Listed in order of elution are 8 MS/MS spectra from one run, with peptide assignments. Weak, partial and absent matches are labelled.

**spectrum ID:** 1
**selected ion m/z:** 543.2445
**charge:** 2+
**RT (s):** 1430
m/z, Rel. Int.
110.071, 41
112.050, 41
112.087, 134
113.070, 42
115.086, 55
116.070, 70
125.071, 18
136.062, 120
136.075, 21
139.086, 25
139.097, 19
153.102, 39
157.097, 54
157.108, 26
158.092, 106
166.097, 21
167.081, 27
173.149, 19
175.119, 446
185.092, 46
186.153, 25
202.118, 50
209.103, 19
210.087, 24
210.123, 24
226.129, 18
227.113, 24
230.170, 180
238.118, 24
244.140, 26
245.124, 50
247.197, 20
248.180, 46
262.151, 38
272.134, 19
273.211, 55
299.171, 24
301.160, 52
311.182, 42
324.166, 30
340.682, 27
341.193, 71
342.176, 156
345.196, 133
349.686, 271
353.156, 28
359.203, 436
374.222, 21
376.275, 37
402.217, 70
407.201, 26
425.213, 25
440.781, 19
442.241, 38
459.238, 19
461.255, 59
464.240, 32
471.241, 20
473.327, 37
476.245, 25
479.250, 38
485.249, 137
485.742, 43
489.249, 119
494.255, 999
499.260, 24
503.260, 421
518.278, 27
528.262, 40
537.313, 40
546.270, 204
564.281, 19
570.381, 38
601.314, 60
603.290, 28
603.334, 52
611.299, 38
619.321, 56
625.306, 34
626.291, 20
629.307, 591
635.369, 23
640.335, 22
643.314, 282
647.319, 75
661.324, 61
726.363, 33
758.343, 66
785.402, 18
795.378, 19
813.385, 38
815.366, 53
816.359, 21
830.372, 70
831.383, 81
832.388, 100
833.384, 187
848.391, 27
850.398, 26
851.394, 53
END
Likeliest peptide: (+229.16)-DGSGT(+79.97)PSR
How sure: 0.98
Other candidates: none close
Calculated monoisotopic mass: 1084.4753 Da; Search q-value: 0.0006
Marked peaks:
- immonium R-NH3, 112.09
- internal PS-CO, 157.10
- y1-H2O+, 157.11
- y1-NH3+, 158.09
- internal PS-H2O, 167.08
- y1+, 175.12
- internal PS, 185.09
- intact tag, 230.17
- y2-H2O+, 244.14
- y2-NH3+, 245.12
- y2+, 262.15
- y3-H2O+, 341.19
- y3-NH3+, 342.18
- b1+, 345.20
- y3+, 359.20
- a2+, 374.22
- b2+, 402.22
- y4-H3PO4+, 442.24
- a3+, 461.26
- b3-H2O+, 471.24
- b3+, 489.25
- precursor-H3PO4++, 494.26
- y5-H3PO4+, 499.26
- a4+, 518.28
- b4-H2O+, 528.26
- b4+, 546.27
- b5-H3PO4+, 629.31
- y7-H3PO4+, 643.31
- b6-H3PO4+, 726.36
- b7-H3PO4+, 813.39

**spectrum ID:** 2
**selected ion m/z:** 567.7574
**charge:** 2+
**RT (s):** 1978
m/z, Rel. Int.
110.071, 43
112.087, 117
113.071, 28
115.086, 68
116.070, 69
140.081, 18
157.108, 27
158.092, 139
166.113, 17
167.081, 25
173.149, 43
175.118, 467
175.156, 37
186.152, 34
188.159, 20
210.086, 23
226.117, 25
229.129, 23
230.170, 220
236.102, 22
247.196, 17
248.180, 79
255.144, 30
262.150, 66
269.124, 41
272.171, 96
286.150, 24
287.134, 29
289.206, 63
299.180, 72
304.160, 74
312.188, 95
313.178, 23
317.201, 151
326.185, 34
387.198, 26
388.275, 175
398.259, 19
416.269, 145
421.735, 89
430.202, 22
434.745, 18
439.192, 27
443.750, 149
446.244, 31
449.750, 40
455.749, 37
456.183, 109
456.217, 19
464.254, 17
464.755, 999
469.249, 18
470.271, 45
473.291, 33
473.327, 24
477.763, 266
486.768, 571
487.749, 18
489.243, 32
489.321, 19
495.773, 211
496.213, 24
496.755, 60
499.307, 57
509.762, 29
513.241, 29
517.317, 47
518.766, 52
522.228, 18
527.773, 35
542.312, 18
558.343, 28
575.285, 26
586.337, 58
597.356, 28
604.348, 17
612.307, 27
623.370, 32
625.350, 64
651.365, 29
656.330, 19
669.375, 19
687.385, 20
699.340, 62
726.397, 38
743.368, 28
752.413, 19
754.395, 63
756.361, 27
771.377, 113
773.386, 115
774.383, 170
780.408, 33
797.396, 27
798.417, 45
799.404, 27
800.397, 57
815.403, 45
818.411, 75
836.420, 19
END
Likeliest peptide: (+229.16)-SVTS(+79.97)M(+15.99)ER
How sure: 0.85
Other candidates: (+229.16)-SVT(+79.97)SM(+15.99)ER (0.10)
Calculated monoisotopic mass: 1133.4991 Da; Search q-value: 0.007
Marked peaks for the first candidate:
- immonium R-NH3, 112.09
- y1-H2O+, 157.11
- y1-NH3+, 158.09
- y1+, 175.12
- intact tag, 230.17
- y2-H2O+, 286.15
- y2-NH3+, 287.13
- a1+, 289.21
- y2+, 304.16
- b1+, 317.20
- y3-CH4SO+, 387.20
- a2+, 388.28
- b2-H2O+, 398.26
- b2+, 416.27
- a3+, 489.32
- b3-H2O+, 499.31
- b3+, 517.32
- precursor-H3PO4++, 518.77
- b4-H3PO4+, 586.34

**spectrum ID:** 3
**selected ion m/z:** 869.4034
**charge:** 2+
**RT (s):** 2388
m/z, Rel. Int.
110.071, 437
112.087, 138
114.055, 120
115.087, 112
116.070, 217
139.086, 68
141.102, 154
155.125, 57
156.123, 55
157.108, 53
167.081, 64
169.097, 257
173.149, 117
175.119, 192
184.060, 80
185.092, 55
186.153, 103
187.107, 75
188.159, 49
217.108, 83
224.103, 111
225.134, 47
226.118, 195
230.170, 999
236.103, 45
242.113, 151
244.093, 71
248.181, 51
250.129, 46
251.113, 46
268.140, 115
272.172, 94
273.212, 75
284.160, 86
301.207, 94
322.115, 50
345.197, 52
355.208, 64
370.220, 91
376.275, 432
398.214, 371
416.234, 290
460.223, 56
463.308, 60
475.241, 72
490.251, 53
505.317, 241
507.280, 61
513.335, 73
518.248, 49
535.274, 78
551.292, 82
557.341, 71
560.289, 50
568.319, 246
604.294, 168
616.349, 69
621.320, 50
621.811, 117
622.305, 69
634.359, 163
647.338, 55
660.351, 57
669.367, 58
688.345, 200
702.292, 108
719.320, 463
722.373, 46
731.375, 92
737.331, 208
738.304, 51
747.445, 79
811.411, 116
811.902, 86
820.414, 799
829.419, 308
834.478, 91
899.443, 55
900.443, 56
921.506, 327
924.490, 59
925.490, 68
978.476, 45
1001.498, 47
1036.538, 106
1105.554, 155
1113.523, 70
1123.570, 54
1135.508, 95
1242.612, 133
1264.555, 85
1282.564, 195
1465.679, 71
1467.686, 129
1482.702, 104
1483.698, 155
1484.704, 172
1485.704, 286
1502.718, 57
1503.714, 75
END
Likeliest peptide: (+42.01)-AQRHSDS(+79.97)SLEEK(+229.16)
How sure: 0.55
Other candidates: (+42.01)-AQRHS(+79.97)DSSLEEK(+229.16) (0.40)
Marked peaks for the first candidate:
- immonium H, 110.07
- immonium R-NH3, 112.09
- b1+, 114.06
- b2-H2O+, 224.10
- intact tag, 230.17
- b2+, 242.11
- a3+, 370.22
- y1+, 376.28
- b3+, 398.21
- y2+, 505.32
- a4+, 507.28
- b4-NH3+, 518.25
- b4+, 535.27
- b5-H2O+, 604.29
- y3-H2O+, 616.35
- y9-H3PO4++, 621.81
- b5+, 622.31
- y3+, 634.36
- b6-H2O+, 719.32
- b6+, 737.33
- y4+, 747.45
- precursor-H3PO4++, 820.41
- y5+, 834.48
- y8-H3PO4+, 1105.55
- b10-H3PO4+, 1135.51
- y9-H3PO4+, 1242.61
- b11-H3PO4+, 1264.56

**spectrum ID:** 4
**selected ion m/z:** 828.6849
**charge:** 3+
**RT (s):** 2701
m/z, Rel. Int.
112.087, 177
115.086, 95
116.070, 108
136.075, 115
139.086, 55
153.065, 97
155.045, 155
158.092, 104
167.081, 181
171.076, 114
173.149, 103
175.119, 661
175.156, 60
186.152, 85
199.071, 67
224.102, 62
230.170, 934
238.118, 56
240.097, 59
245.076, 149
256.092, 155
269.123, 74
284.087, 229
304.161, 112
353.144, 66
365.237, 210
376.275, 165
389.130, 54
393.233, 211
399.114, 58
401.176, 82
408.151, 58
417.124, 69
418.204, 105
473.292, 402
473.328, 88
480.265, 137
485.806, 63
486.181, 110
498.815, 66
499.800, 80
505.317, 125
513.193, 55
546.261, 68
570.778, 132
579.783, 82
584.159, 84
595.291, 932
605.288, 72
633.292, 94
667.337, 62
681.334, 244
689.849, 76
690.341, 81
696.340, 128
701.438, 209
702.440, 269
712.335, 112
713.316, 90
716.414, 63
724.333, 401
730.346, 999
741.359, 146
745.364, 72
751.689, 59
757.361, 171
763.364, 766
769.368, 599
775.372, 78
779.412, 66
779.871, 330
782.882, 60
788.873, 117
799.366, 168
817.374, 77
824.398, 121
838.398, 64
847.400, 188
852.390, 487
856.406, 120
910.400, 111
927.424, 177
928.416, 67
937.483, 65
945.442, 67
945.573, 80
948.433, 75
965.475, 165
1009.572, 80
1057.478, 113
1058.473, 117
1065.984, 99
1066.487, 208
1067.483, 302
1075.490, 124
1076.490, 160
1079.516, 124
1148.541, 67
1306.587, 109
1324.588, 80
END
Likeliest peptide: (+229.16)-YSDEQLNS(+79.97)GRQS(+79.97)PSQNER
How sure: 0.99
Other candidates: none close
Calculated monoisotopic mass: 2483.0318 Da; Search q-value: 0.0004
Marked peaks:
- immonium R-NH3, 112.09
- immonium Y, 136.08
- y1-NH3+, 158.09
- y1+, 175.12
- intact tag, 230.17
- y2+, 304.16
- a1+, 365.24
- b1+, 393.23
- y3-NH3+, 401.18
- y3+, 418.20
- b2+, 480.27
- y4+, 546.26
- y10-H3PO4++, 570.78
- b3+, 595.29
- y5+, 633.29
- b10-H3PO4++, 681.33
- a4+, 696.34
- y6-H2O+, 712.34
- y6-NH3+, 713.32
- b4+, 724.33
- y6+, 730.35
- b11-H3PO4++, 745.36
- y7-H3PO4+, 799.37
- a5+, 824.40
- b5+, 852.39
- y8-H3PO4+, 927.42
- a6+, 937.48
- b6+, 965.48
- b7+, 1079.52
- b8-H3PO4+, 1148.54

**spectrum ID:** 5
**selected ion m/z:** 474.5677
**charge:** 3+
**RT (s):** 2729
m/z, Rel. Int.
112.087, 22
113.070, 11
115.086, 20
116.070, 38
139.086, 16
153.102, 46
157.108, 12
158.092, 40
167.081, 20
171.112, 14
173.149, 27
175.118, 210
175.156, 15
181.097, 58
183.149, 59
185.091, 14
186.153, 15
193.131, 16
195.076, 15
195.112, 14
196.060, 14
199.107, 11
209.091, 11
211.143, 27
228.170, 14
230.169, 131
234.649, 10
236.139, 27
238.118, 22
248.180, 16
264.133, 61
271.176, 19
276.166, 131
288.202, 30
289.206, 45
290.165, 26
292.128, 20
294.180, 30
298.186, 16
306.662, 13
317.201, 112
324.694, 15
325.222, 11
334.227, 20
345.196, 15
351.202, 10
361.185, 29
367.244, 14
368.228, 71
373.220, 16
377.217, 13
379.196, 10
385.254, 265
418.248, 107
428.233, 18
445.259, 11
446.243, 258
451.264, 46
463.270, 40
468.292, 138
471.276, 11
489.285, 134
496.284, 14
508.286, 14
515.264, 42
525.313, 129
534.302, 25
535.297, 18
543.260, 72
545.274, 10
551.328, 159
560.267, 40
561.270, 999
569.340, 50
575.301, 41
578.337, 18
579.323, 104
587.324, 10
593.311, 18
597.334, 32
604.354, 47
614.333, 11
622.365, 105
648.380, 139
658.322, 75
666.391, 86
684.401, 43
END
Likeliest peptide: (+229.16)-SEDPPTT(+79.97)PIR
How sure: 0.98
Other candidates: none close
Calculated monoisotopic mass: 1420.6802 Da
Marked peaks:
- immonium R-NH3, 112.09
- y1-H2O+, 157.11
- y1-NH3+, 158.09
- internal PT-CO, 171.11
- y1+, 175.12
- internal PT-H2O, 181.10
- internal PI-CO, 183.15
- y3++, 193.13
- internal PP, 195.11
- internal PT, 199.11
- internal PI, 211.14
- intact tag, 230.17
- y4-H3PO4++, 234.65
- y2-NH3+, 271.18
- y2+, 288.20
- a1+, 289.21
- b1+, 317.20
- y3-H2O+, 367.24
- y3-NH3+, 368.23
- y3+, 385.25
- a2+, 418.25
- b2-H2O+, 428.23
- b2+, 446.24
- y4-H3PO4+, 468.29
- b3-H2O+, 543.26
- b3+, 561.27
- y5-H3PO4+, 569.34
- b4+, 658.32
- y6-H3PO4+, 666.39

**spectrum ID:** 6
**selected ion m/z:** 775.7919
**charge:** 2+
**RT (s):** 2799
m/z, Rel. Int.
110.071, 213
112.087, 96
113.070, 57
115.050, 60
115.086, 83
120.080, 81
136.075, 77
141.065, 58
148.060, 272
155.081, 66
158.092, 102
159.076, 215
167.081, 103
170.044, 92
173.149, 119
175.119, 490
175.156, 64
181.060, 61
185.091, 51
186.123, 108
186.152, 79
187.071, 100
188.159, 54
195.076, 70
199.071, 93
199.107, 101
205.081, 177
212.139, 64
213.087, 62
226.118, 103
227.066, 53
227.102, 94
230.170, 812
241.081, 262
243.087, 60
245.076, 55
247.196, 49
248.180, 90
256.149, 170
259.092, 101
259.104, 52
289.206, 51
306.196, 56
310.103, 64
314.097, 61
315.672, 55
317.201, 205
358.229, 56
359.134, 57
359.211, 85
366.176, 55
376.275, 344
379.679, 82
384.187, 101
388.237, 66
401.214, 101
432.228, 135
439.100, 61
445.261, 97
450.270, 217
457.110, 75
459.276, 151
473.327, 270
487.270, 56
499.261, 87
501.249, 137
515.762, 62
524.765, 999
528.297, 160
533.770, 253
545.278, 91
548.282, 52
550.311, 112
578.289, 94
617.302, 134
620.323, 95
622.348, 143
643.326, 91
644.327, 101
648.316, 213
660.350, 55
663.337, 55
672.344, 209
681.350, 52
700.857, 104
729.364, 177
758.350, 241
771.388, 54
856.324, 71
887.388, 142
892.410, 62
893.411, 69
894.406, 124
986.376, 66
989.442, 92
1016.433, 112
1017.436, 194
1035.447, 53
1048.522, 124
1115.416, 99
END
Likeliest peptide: (+229.16)-SQT(+79.97)DDEEMTGE
How sure: 0.90
Other candidates: none close
Calculated monoisotopic mass: 1549.5694 Da; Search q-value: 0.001
Marked peaks:
- y1+, 148.06
- y2-H2O+, 187.07
- y2+, 205.08
- intact tag, 230.17
- a1+, 289.21
- b1+, 317.20
- b2+, 445.26
- b3-H3PO4+, 528.30
- b4-H3PO4+, 643.33
- b5-H3PO4+, 758.35
- b5+, 856.32
- b6-H3PO4+, 887.39
- b7-H3PO4+, 1016.43

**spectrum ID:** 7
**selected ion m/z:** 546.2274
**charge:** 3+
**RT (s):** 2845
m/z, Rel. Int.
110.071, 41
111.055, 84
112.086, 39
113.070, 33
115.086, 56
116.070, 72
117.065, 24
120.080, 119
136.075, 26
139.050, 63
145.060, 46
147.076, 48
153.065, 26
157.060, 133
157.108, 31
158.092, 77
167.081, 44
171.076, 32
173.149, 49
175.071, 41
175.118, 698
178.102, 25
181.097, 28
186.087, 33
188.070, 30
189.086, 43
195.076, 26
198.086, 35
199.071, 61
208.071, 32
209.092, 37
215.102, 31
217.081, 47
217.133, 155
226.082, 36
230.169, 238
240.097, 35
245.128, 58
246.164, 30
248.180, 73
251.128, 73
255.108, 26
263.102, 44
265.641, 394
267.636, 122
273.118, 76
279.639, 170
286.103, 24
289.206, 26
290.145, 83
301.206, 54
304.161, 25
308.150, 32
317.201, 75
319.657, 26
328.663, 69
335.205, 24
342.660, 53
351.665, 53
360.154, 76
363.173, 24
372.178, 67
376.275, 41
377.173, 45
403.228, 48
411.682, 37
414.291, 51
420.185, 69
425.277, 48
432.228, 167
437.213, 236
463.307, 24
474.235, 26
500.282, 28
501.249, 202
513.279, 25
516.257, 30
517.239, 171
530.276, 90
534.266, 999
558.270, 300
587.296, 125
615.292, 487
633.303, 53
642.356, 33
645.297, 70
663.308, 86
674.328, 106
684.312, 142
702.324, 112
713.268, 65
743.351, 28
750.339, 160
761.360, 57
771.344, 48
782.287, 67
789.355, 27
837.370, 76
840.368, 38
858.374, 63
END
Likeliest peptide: (+229.16)-SDS(+79.97)GGSSSEPFDR
How sure: 0.99
Other candidates: none close
Calculated monoisotopic mass: 1635.6617 Da; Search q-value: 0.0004
Marked peaks:
- immonium R-NH3, 112.09
- internal GS-CO, 117.07
- immonium F, 120.08
- internal GS, 145.06
- internal SS-CO, 147.08
- internal SS-H2O, 157.06
- y1-H2O+, 157.11
- y1-NH3+, 158.09
- internal SS, 175.07
- y1+, 175.12
- internal SE-CO, 189.09
- internal SE-H2O, 199.07
- internal SE, 217.08
- internal PF-CO, 217.13
- intact tag, 230.17
- internal PF, 245.13
- internal FD, 263.10
- y4++, 267.64
- y2-NH3+, 273.12
- a1+, 289.21
- y2+, 290.15
- b1+, 317.20
- internal PFD, 360.15
- y3-NH3+, 420.19
- b2+, 432.23
- y3+, 437.21
- b3-H3PO4+, 501.25
- y4-H2O+, 516.26
- y4-NH3+, 517.24
- y4+, 534.27
- b4-H3PO4+, 558.27
- b5-H3PO4+, 615.29
- y5-H2O+, 645.30
- y5+, 663.31
- b6-H3PO4+, 702.32
- b5+, 713.27
- y6+, 750.34
- b6-H2O+, 782.29
- b7-H3PO4+, 789.36
- y7+, 837.37

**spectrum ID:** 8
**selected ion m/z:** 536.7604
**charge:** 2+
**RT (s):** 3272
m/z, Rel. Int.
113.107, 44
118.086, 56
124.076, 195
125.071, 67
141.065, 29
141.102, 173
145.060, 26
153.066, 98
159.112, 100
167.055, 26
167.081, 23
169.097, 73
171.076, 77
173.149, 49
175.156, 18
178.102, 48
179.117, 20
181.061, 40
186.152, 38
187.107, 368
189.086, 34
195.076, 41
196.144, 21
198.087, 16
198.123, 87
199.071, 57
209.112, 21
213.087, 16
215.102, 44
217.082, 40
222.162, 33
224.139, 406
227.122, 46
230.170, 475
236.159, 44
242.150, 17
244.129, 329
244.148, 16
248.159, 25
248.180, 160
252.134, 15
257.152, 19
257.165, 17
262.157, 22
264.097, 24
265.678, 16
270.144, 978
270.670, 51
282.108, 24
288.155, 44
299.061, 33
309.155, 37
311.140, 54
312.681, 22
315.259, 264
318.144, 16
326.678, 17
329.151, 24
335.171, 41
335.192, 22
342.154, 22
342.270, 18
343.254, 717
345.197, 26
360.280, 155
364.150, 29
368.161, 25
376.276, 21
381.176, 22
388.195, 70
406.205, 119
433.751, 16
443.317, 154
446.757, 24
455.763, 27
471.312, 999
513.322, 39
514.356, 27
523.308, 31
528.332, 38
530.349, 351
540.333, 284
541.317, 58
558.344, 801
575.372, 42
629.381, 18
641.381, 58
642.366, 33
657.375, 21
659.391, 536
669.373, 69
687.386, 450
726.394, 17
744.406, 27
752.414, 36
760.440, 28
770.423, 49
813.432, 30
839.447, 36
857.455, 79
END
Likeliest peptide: (+229.16)-LQSETS(+79.97)V
How sure: 0.90
Other candidates: (+229.16)-LQSET(+79.97)SV (0.05)
Calculated monoisotopic mass: 1071.5052 Da; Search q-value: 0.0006
Marked peaks for the first candidate:
- y1+, 118.09
- y2-H3PO4+, 187.11
- internal SE-CO, 189.09
- internal SE-H2O, 199.07
- internal SE, 217.08
- intact tag, 230.17
- y3-H3PO4+, 288.16
- a1+, 315.26
- b1+, 343.25
- a2+, 443.32
- b2+, 471.31
- a3+, 530.35
- b3-H2O+, 540.33
- b3-NH3+, 541.32
- b3+, 558.34
- a4+, 659.39
- b4-H2O+, 669.37
- b4+, 687.39
- b5-H2O+, 770.42
- b6-H3PO4+, 857.46

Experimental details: The sample under study is from Homo sapiens. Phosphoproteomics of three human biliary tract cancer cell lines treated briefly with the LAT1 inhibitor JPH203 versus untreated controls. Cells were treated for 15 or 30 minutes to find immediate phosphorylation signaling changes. Tryptic phosphopeptides enriched by Fe(III)-IMAC, TMT 10-plex labeled, mixed, high pH C18 fractionated; nano LC-MS/MS on Q Exactive, MS2-based TMT quantitation. Proteins were subjected to digestion with trypsin. Instrument for these spectra: Q Exactive.